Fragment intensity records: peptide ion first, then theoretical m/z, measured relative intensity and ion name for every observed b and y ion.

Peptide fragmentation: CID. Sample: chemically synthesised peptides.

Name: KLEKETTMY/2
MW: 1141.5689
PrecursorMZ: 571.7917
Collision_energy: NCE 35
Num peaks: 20
182.081 24 y1
242.186 13 b2
313.122 45 y2
365.211 4 b6++
371.229 48 b3
414.169 7 y3
415.735 3 b7++
451.202 9 y7++
481.255 89 b8++
499.324 27 b4
507.744 4 y8++
515.217 8 y4
628.366 17 b5
644.260 5 y5
729.414 33 b6
772.355 29 y6
830.462 57 b7
901.397 72 y7
961.502 64 b8
1014.481 100 y8

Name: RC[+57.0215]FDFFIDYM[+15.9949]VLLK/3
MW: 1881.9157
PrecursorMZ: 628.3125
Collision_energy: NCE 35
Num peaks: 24
260.197 17 y2
363.655 1 b5++
373.281 6 y3
391.728 5 y6++
437.189 20 b6++
449.241 8 y7++
472.349 9 y4
493.731 51 b7++
505.783 36 y8++
551.245 18 b8++
579.234 13 b4
619.385 16 y5
706.294 16 b10++
726.303 23 b5
755.828 27 b11++
782.448 21 y6
783.899 9 y12++
812.370 100 b12++
868.912 83 b13++
873.371 53 b6
897.475 59 y7
986.455 5 b7
1010.559 15 y8
1101.482 3 b8

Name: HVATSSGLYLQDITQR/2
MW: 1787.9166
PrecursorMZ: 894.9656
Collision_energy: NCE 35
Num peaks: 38
303.178 2 y2
308.172 6 b3
404.225 11 y3
409.219 2 b4
496.251 3 b5
515.272 2 b10++
517.309 29 y4
518.775 9 y8++
579.301 3 b11++
583.283 9 b6
632.336 21 y5
636.815 3 b12++
640.305 6 b7
647.344 1 y11++
693.357 3 b13++
741.383 4 y13++
743.880 5 b14++
753.389 31 b8
760.395 32 y6
776.902 5 y14++
807.910 3 b15++
826.436 11 y15++
873.479 50 y7
916.452 22 b9
1029.536 21 b10
1036.542 50 y8
1149.626 12 y9
1157.595 16 b11
1206.648 33 y10
1272.622 24 b12
1293.680 28 y11
1380.712 22 y12
1385.706 15 b13
1481.759 34 y13
1486.754 4 b14
1552.797 100 y14
1614.812 8 b15
1651.865 3 y15

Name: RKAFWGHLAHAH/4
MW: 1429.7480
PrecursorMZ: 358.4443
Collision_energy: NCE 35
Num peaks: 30
156.077 18 y1
178.624 1 b3++
182.590 6 y3++
218.109 4 y4++
227.114 8 y2
252.158 5 b4++
274.651 27 y5++
285.203 5 b2
295.161 15 b7+++
310.156 2 y8+++
332.856 11 b8+++
343.180 12 y6++
345.198 8 b5++
364.173 11 y3
371.691 8 y7++
373.708 2 b6++
382.858 2 y10+++
402.221 38 b10+++
425.556 12 y11+++
435.210 22 y4
442.238 100 b7++
464.730 16 y8++
498.780 10 b8++
503.309 2 b4
534.299 13 b9++
538.265 4 y9++
548.294 6 y5
573.783 1 y10++
602.828 16 b10++
746.410 1 b6

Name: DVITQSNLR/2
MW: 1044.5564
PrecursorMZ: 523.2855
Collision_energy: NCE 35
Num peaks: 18
175.119 6 y1
215.103 43 b2
288.203 7 y2
309.172 2 y5++
328.187 33 b3
359.696 6 y6++
402.246 26 y3
416.238 89 y7++
429.234 23 b4
465.772 1 y8++
489.278 49 y4
557.293 15 b5
617.337 34 y5
644.325 7 b6
718.384 100 y6
758.368 2 b7
831.468 42 y7
871.452 6 b8

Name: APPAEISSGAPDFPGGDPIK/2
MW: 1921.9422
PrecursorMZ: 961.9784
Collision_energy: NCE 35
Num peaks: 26
357.250 6 y3
466.230 6 b5
579.314 14 b6
586.320 1 y6
666.346 7 b7
683.372 31 y7
753.378 10 b8
810.399 11 b9
830.441 21 y8
877.933 10 y18++
881.436 69 b10
926.460 15 y19++
945.468 2 y9
1042.520 100 y10
1093.516 10 b12
1113.557 13 y11
1170.579 27 y12
1240.584 21 b13
1257.611 19 y13
1344.643 31 y14
1457.727 10 y15
1566.707 9 b17
1586.770 3 y16
1657.807 1 y17
1754.859 7 y18
1776.844 2 b19

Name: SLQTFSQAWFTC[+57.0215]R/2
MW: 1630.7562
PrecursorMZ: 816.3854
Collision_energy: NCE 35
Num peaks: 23
329.182 4 b3
335.150 10 y2
430.230 5 b4
436.197 41 y3
577.298 14 b5
583.266 100 y4
601.774 1 y9++
664.330 6 b6
716.327 38 y11++
769.345 64 y5
772.869 3 y12++
792.389 10 b7
840.382 37 y6
863.426 28 b8
968.441 21 y7
1049.505 40 b9
1055.473 83 y8
1196.573 27 b10
1202.541 15 y9
1297.621 8 b11
1303.589 21 y10
1431.647 2 y11
1457.652 4 b12

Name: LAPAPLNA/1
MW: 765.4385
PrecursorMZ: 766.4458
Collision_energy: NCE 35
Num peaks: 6
414.235 31 y4
485.272 1 y5
563.355 3 b6
582.325 100 y6
653.362 1 y7
677.398 5 b7

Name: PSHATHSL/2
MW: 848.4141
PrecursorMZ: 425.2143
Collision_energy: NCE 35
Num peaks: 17
132.102 2 y1
185.092 11 b2
219.134 23 y2
316.151 20 b6++
322.151 7 b3
333.172 95 y6++
356.193 9 y3
359.667 83 b7++
376.688 31 y7++
393.188 100 b4
457.241 14 y4
494.236 6 b5
528.278 27 y5
631.295 27 b6
665.337 28 y6
718.327 2 b7
752.369 8 y7

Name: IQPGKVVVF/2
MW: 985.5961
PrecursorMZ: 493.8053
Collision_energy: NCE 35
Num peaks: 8
166.086 3 y1
242.150 38 b2
265.155 1 y2
373.234 3 y7++
411.266 5 b8++
722.456 2 b7
745.461 100 y7
821.524 3 b8

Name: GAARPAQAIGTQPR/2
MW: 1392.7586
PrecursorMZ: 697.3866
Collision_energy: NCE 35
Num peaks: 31
272.172 7 y2
326.680 2 b7++
356.204 20 b4
362.198 2 b8++
400.230 2 y3
418.741 4 b9++
447.251 2 b10++
453.257 2 b5
497.775 2 b11++
501.278 3 y4
519.788 5 y10++
524.294 5 b6
558.299 18 y5
561.804 2 b12++
597.839 5 y11++
610.331 2 b13++
633.357 7 y12++
652.353 8 b7
668.876 5 y13++
671.383 13 y6
723.390 9 b8
742.421 15 y7
836.474 18 b9
870.479 9 y8
893.495 9 b10
941.516 5 y9
994.543 12 b11
1038.569 100 y10
1122.601 31 b12
1219.654 3 b13
1265.707 2 y12

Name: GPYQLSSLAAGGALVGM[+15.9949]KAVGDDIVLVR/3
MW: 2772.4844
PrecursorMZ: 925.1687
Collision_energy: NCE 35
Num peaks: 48
318.145 2 b3
387.271 2 y3
446.203 4 b4
486.340 2 y4
559.287 7 b5
592.854 2 y11++
599.424 5 y5
646.320 3 b6
666.371 2 y12++
694.882 10 y13++
714.451 5 y6
733.352 2 b7
744.416 7 y14++
800.958 8 y15++
829.478 6 y7
836.477 3 y16++
846.436 9 b8
859.451 2 b18++
864.987 15 y17++
886.499 19 y8
893.498 45 y18++
894.969 18 b19++
929.017 1 y19++
944.503 3 b20++
964.535 61 y20++
973.014 4 b21++
985.568 8 y9
988.510 9 b10
1021.077 24 y21++
1030.528 2 b22++
1045.531 6 b11
1056.605 9 y10
1064.593 36 y22++
1088.041 5 b23++
1102.553 2 b12
1108.109 100 y23++
1144.583 2 b24++
1164.651 47 y24++
1173.590 2 b13
1184.700 2 y11
1194.117 2 b25++
1228.681 17 y25++
1286.674 2 b14
1300.194 2 b27++
1310.212 3 y26++
1385.742 4 b15
1388.757 3 y13
1487.825 1 y14

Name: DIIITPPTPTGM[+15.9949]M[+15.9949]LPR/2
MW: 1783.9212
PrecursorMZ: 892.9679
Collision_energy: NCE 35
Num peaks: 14
342.202 5 b3
455.286 6 b4
556.334 18 b5
615.305 100 y11++
665.828 21 y12++
722.370 6 y13++
778.912 4 y14++
835.454 3 y15++
851.487 4 b8
934.448 8 y8
1132.549 5 y10
1229.602 70 y11
1330.649 14 y12
1513.764 2 b14